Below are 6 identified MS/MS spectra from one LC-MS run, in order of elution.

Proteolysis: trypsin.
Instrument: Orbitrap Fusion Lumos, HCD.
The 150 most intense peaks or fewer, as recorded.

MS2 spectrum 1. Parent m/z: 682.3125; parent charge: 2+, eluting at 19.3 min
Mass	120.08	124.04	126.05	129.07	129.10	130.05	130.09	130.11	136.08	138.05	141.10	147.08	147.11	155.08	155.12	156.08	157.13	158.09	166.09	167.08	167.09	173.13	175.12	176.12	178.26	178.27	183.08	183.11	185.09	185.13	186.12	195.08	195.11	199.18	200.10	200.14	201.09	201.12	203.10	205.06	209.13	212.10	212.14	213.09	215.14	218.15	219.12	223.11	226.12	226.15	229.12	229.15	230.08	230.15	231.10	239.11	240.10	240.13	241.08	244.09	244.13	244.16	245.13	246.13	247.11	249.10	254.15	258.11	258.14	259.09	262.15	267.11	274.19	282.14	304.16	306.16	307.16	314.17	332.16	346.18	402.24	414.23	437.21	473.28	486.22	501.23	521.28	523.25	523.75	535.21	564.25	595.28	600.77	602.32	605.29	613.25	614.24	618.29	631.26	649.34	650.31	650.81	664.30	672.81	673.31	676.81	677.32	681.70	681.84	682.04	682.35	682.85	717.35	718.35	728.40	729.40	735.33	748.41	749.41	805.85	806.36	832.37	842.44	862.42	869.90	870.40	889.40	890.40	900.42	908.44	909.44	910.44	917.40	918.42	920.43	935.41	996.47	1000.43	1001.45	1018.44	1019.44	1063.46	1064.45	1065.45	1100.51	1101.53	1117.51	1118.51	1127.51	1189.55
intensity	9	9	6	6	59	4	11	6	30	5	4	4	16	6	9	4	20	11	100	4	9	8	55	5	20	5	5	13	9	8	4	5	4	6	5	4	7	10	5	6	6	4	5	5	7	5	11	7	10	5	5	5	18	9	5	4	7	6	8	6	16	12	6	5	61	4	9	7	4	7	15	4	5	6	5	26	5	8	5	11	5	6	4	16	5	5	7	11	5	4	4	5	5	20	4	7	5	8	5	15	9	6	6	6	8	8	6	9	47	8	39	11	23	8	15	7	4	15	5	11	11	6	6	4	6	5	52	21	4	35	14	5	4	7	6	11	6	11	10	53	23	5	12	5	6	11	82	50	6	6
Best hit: VM(ox)VEGDDEAQVR
Confidence: 0.99
Modifications: oxidation on M2
Calculated monoisotopic mass: 1362.6085 Da
Matched peaks: 1117.51: y10, 247.11: b2, 175.12: y1, 1018.44: y9, 889.40: y8, 1118.51: y10 isotope, 717.35: y6, 1019.44: y9 isotope, 890.40: y8 isotope, 602.32: y5, 473.28: y4, 183.11: b2-CH4SO, 219.12: a2, 158.09: y1-NH3, 346.18: b3, 1000.43: y9-H2O, 650.31: precursor-CH4SO++, 718.35: y6 isotope, 673.31: precursor-H2O++, 832.37: y7, 650.81: precursor-CH4SO++ isotope, 274.19: y2, 402.24: y3, 176.12: y1 isotope

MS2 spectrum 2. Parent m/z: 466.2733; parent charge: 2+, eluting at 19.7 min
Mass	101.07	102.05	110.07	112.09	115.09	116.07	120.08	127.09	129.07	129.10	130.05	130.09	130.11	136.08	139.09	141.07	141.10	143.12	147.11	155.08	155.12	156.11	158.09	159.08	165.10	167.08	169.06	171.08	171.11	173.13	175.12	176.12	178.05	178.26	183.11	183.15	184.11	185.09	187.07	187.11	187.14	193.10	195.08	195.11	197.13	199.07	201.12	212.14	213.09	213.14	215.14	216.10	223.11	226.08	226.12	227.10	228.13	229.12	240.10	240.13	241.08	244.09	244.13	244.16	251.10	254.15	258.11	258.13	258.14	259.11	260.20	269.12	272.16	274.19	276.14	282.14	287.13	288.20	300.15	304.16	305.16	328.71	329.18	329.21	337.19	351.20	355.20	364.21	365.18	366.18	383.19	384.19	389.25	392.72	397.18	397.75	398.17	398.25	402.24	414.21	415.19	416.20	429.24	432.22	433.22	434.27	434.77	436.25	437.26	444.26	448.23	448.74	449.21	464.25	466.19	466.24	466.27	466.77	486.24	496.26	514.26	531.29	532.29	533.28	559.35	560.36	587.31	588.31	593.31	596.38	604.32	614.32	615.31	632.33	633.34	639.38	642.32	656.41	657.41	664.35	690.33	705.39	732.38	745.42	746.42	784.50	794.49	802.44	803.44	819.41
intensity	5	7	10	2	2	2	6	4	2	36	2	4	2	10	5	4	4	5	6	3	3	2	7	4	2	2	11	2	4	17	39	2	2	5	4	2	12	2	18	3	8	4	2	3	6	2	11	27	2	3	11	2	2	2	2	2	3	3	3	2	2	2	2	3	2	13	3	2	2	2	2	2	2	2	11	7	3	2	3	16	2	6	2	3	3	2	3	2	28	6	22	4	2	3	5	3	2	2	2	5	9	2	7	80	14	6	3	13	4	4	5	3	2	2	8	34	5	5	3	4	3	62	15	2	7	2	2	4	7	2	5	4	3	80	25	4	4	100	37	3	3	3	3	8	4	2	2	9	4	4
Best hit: M(ox)KPGITLR
Confidence: 0.98
Modifications: oxidation on M1
Calculated monoisotopic mass: 930.5321 Da
Matched peaks: 656.41: y6, 175.12: y1, 657.41: y6 isotope, 212.14: b2-CH4SO, 276.14: b2, 158.09: y1-NH3, 559.35: y5, 434.27: precursor-CH4SO++, 328.71: y6++, 466.77: precursor++ isotope, 466.27: precursor++, 639.38: y6-NH3, 434.77: precursor-CH4SO++ isotope, 329.21: y6++ isotope, 213.14: b2-CH4SO isotope, 389.25: y3, 288.20: y2, 112.09: R-NH3 immonium, 258.13: b2-H2O, 784.50: y7, 176.12: y1 isotope, 560.36: y5 isotope
Looks chimeric with: EGLTVQER [z=2] - 187.07: b2, 300.15: b3, 304.16: y2, 432.22: y3, 531.29: y4, 632.33: y5, 745.42: y6, 802.44: y7

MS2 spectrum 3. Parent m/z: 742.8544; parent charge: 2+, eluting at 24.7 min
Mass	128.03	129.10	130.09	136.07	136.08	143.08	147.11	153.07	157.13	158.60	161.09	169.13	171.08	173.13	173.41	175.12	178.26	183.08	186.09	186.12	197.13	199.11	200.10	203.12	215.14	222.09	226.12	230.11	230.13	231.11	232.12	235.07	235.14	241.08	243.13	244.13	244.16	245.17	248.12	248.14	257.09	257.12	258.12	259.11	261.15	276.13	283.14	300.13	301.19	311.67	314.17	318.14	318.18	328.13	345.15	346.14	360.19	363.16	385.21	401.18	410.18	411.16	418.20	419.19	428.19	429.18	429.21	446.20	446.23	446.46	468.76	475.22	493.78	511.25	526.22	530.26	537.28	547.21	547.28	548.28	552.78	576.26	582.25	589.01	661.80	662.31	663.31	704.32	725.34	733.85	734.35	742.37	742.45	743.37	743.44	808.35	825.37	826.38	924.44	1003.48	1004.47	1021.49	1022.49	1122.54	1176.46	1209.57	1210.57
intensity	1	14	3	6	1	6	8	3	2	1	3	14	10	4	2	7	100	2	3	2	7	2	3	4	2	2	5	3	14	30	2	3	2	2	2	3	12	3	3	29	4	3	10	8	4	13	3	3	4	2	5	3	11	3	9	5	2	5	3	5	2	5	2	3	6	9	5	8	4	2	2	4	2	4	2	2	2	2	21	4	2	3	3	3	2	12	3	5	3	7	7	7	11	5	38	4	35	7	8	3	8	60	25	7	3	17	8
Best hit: QFSTPVYDTQGNK
Confidence: 0.99
Modifications: none
Calculated monoisotopic mass: 1483.6943 Da
Matched peaks: 1021.49: y9, 825.37: y7, 248.14: a2, 1022.49: y9 isotope, 547.28: y5, 1209.57: y11, 169.13: int. PV-CO, 129.10: y1-H2O, 276.13: b2, 662.31: y6, 318.18: y3, 258.12: b2-H2O, 345.15: b3-H2O, 446.20: b4-H2O, 1210.57: y11 isotope, 259.11: b2-NH3, 147.11: y1, 1004.47: y9-NH3, 924.44: y8, 734.35: precursor-H2O++ isotope, 826.38: y7 isotope, 1122.54: y10, 197.13: int. PV, 733.85: precursor-H2O++, 136.07: Y immonium, 363.16: b3, 704.32: int. PVYDTQ, 346.14: b3-NH3, 429.21: y4-NH3, 401.18: int. TQGN, 511.25: y9++, 475.22: int. PVYD, 446.23: y4, 261.15: y2, 548.28: y5 isotope, 808.35: y7-NH3, 385.21: int. STPV, 230.11: int. TQ, 130.09: y1-NH3, 576.26: int. PVYDT, 1003.48: y9-H2O, 663.31: y6 isotope, 300.13: int. QGN, 244.13: y2-NH3, 199.11: int. TP, 530.26: y5-NH3, 360.19: int. PVY

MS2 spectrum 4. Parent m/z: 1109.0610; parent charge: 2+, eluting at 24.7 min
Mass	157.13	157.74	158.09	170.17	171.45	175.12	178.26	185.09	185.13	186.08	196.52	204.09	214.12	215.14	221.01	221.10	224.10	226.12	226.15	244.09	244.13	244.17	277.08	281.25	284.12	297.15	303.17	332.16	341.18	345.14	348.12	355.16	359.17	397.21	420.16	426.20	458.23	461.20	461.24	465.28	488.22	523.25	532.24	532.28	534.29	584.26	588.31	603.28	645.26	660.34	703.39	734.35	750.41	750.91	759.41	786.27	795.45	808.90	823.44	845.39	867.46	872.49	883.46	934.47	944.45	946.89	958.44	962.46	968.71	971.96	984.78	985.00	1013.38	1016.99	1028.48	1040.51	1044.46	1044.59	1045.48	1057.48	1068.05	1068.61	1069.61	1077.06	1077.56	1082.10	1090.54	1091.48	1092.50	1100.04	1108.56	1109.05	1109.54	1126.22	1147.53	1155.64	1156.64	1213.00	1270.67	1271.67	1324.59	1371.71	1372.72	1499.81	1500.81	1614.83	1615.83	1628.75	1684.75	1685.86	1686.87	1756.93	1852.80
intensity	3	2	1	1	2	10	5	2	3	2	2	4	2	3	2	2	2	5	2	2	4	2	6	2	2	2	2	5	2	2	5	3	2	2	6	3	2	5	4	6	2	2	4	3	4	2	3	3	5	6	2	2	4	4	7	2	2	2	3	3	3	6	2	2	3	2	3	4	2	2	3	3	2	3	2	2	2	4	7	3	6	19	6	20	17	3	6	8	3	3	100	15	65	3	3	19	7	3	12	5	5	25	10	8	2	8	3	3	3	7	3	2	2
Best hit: AIM(ox)EAADKTDSPVIVQASAGAR
Confidence: 0.99
Modifications: oxidation on M3
Calculated monoisotopic mass: 2216.1107 Da
Matched peaks: 1371.71: y14, 1077.06: precursor-CH4SO++, 1068.61: y11, 1155.64: y12, 1077.56: precursor-CH4SO++ isotope, 1270.67: y13, 175.12: y1, 1372.72: y14 isotope, 1614.83: y16, 1499.81: y15, 759.41: y8, 1156.64: y12 isotope, 872.49: y9, 660.34: y7, 1069.61: y11 isotope, 277.08: int. M(ox)E, 461.20: b4, 1271.67: y13 isotope, 348.12: int. M(ox)EA, 332.16: b3, 532.24: b5, 461.24: y5, 244.13: int. DK, 750.41: y15++, 750.91: y15++ isotope, 985.00: y20-CH4SO++, 1100.04: precursor-H2O++, 603.28: b6, 532.28: y6, 1615.83: y16 isotope, 1016.99: y20++, 157.13: a2, 185.13: b2, 1044.46: b10-H2O, 1500.81: y15 isotope, 303.17: y3, 934.47: y19-H2O++, 397.21: b4-CH4SO, 185.09: int. SP, 158.09: y1-NH3

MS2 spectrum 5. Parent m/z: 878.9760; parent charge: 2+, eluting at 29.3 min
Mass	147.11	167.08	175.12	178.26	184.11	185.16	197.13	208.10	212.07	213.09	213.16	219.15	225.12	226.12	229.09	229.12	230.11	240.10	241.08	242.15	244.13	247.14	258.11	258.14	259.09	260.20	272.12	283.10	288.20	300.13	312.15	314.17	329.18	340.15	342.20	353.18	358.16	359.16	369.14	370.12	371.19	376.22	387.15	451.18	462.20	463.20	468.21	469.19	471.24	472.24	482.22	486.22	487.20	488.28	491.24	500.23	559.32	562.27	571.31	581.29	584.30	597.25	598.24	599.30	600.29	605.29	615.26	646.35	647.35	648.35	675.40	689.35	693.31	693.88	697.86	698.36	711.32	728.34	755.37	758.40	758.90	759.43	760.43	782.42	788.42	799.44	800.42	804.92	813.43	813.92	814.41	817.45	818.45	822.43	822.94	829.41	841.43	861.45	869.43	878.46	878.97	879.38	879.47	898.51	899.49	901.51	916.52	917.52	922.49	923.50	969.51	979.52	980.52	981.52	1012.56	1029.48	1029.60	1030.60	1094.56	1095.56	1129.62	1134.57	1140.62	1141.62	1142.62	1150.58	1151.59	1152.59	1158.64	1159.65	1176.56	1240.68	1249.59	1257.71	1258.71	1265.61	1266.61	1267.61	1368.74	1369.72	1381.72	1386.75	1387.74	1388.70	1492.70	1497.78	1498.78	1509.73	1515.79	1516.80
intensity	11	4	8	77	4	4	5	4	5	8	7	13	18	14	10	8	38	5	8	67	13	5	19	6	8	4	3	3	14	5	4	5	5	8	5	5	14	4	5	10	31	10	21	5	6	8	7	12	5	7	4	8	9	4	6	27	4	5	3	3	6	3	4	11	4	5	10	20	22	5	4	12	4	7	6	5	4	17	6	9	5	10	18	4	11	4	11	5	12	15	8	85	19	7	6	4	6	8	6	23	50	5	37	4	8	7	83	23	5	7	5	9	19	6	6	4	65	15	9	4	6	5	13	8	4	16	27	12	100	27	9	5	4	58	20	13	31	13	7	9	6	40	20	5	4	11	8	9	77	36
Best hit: IQEEVEIVGLRDTQK
Confidence: 0.99
Modifications: none
Calculated monoisotopic mass: 1755.9367 Da
Matched peaks: 1158.64: y10, 817.45: y7, 916.52: y8, 1515.79: y13, 242.15: b2, 1029.60: y9, 1257.71: y11, 878.97: precursor++, 1386.75: y12, 230.11: int. TQ, 879.47: precursor++ isotope, 1516.80: y13 isotope, 371.19: b3, 1159.65: y10 isotope, 500.23: b4, 917.52: y8 isotope, 647.35: y5, 387.15: int. QEE, 1258.71: y11 isotope, 258.11: int. QE, 818.45: y7 isotope, 760.43: y6, 225.12: b2-NH3, 728.34: b6, 813.92: y14-NH3++, 1030.60: y9 isotope, 358.16: int. EEV, 813.43: y14-H2O++, 800.42: y7-NH3, 1497.78: y13-H2O, 599.30: b5, 147.11: y1, 376.22: y3, 487.20: int. EEVE, 758.40: y13++, 486.22: int. QEEV, 899.49: y8-NH3, 259.09: int. EE, 340.15: int. EEV-H2O, 241.08: int. EE-H2O, 229.12: int. EV, 1498.78: y13-H2O isotope, 814.41: y14-NH3++ isotope, 213.16: int. IV, 693.88: y12++, 1368.74: y12-H2O, 822.43: y14++, 472.24: a4, 258.14: y2-NH3, 822.94: y14++ isotope, 1381.72: b12, 491.24: y4, 841.43: b7, 1240.68: y11-NH3, 922.49: b8-H2O, 240.10: int. QE-H2O, 648.35: y5 isotope, 342.20: int. VEI, 758.90: y13++ isotope, 353.18: b3-H2O, 471.24: int. EVEI, 369.14: int. QEE-H2O, 482.22: b4-H2O, 185.16: int. IV-CO, 799.44: y7-H2O, 711.32: b6-NH3, 898.51: y8-H2O, 571.31: y10-NH3++, 581.29: b5-H2O

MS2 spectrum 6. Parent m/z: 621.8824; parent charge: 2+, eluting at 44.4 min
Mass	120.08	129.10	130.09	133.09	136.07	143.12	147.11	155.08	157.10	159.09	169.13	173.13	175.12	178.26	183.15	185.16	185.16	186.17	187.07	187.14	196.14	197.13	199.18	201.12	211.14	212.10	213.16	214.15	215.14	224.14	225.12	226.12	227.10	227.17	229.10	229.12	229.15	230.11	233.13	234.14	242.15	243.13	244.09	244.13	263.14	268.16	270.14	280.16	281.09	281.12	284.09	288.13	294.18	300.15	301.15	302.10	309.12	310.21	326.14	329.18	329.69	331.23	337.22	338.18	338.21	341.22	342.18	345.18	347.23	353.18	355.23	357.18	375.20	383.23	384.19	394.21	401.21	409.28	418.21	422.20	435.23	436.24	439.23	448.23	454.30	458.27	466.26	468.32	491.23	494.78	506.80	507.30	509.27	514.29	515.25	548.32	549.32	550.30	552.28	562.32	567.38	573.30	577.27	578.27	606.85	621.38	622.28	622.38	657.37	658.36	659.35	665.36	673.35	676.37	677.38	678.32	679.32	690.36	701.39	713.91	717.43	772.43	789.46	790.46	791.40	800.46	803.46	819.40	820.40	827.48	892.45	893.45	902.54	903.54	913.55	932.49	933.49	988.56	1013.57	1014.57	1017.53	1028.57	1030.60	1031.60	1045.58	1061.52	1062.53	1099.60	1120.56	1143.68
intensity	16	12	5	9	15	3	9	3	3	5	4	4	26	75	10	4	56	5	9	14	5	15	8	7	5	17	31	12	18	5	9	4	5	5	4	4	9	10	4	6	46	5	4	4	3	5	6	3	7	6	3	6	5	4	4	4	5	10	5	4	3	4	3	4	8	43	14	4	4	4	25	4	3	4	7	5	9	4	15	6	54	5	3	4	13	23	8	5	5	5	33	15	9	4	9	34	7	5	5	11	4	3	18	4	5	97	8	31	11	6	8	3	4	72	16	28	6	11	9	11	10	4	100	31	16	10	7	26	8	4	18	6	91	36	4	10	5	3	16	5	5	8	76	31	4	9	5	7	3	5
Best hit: VLQLLQLPYR
Confidence: 0.99
Modifications: none
Calculated monoisotopic mass: 1241.7496 Da
Matched peaks: 789.46: y6, 902.54: y7, 1030.60: y8, 676.37: y5, 185.16: a2, 435.23: y3, 242.15: int. LQ, 341.22: b3, 903.54: y7 isotope, 548.32: y4, 213.16: b2, 790.46: y6 isotope, 1031.60: y8 isotope, 175.12: y1, 355.23: int. LQL, 677.38: y5 isotope, 1013.57: y8-NH3, 418.21: y3-NH3, 136.07: Y immonium, 454.30: b4, 214.15: int. LQ-CO, 183.15: int. LP-CO, 199.18: int. LL-CO, 659.35: y5-NH3, 549.32: y4 isotope, 1143.68: y9, 227.17: int. LL, 211.14: int. LP, 468.32: int. LQLL, 436.24: y3 isotope, 1014.57: y8-NH3 isotope, 186.17: a2 isotope, 338.18: y2, 567.38: b5, 772.43: y6-NH3